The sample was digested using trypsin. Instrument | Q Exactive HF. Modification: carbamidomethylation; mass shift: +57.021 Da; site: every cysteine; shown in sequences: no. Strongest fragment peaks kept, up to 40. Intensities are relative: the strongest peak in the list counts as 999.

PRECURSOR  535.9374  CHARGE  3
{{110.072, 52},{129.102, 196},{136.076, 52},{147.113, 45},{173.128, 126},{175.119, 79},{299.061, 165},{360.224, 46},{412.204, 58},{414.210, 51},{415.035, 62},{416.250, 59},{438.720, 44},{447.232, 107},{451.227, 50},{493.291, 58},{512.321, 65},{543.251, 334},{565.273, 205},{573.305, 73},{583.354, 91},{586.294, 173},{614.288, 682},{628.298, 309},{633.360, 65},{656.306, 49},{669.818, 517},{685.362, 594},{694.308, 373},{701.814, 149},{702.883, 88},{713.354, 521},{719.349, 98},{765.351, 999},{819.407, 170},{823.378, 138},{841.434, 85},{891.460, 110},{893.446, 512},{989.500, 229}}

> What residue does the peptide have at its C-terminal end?
Arginine [R].

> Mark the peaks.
[(175.119, "y1"), (414.210, "b4"), (451.227, "y3"), (543.251, "b5"), (565.273, "y4"), (586.294, "a6"), (614.288, "b6"), (685.362, "a7"), (694.308, "y5"), (713.354, "b7"), (765.351, "y6"), (893.446, "y7")]

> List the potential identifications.
GRAEEAVKAENFER, 99%